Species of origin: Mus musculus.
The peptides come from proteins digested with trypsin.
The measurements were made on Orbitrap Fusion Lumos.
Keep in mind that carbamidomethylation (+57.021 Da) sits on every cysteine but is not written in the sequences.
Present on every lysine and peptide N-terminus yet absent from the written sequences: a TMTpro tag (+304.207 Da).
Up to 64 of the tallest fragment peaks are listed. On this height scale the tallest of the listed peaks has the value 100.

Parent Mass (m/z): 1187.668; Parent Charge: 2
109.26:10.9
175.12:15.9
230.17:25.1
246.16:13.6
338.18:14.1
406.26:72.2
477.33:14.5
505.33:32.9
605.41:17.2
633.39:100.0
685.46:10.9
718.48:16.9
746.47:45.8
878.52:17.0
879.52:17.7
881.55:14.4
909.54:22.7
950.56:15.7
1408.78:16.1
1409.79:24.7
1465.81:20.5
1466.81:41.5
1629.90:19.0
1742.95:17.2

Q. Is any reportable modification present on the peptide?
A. Nope.

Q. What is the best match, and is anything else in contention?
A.
  TVQLYGPTNFAPVVTHVAR (very strong)

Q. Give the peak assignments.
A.
b3+: 633.39
b1+: 406.26
b4+: 746.47
b2+: 505.33
y13+ M+1: 1409.79
b5+: 909.54
y8+ M+1: 879.52
y8+: 878.52
a4+: 718.48
y13+: 1408.78
y1+: 175.12
a5+: 881.55
VTH internal: 338.18
y2+: 246.16

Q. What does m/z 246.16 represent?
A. For m/z 246.16, the assignment is y2+: the last 2 residues (AR), charge 1+.

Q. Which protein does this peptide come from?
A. Copine-5 (Cpne5, Q8JZW4), residues 425 to 443.

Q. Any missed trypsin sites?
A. No, none.